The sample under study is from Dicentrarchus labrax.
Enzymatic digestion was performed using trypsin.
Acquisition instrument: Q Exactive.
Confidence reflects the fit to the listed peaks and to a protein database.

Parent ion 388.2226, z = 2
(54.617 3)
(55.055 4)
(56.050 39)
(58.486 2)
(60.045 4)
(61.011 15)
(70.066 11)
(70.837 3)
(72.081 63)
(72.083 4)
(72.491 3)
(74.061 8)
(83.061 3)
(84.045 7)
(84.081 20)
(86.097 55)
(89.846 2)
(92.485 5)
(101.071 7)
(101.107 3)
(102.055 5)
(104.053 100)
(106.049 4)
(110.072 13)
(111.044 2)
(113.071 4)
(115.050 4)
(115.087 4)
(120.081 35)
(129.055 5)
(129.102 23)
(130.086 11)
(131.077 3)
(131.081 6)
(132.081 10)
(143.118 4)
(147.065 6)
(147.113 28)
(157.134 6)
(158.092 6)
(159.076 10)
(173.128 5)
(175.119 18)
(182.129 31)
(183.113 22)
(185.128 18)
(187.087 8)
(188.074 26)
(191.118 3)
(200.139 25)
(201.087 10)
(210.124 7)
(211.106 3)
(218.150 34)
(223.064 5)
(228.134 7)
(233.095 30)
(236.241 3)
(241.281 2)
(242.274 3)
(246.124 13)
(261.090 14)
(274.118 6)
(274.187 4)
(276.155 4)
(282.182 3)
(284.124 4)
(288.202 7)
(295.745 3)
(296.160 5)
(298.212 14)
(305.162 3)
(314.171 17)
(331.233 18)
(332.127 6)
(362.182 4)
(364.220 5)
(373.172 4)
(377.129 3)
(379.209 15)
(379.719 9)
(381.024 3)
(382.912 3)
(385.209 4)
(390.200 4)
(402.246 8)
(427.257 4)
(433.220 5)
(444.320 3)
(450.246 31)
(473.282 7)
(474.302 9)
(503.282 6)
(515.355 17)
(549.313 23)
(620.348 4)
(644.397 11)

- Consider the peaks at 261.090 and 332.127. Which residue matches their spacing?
  The residue mass of alanine (A) is 71.037, which matches the gap of 71.037.

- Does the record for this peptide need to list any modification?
  No, none.

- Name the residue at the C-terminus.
  Lysine [K].

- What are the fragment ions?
  147.113	y_1
218.150	y_2
331.233	y_3
444.320	y_4
515.355	y_5
644.397	y_6
261.090	b_2
332.127	b_3
129.102	y_1-H2O
130.086	y_1-NH3
200.139	y_2-H2O
233.095	a_2
296.160	internal-EAI-H2O
298.212	internal-AII
314.171	internal-EAI
427.257	internal-EAII
84.045	imm E-H2O
84.081	imm K-NH3
86.097	imm L/I
101.107	imm K
102.055	imm E
104.053	imm M

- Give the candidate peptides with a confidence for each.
  MEAIIAK
Est. probability: 0.99

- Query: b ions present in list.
  b2 and b3.

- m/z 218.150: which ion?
  Peak at m/z 218.150, assigned y_2: the last 2 residues (AK), charge 1+.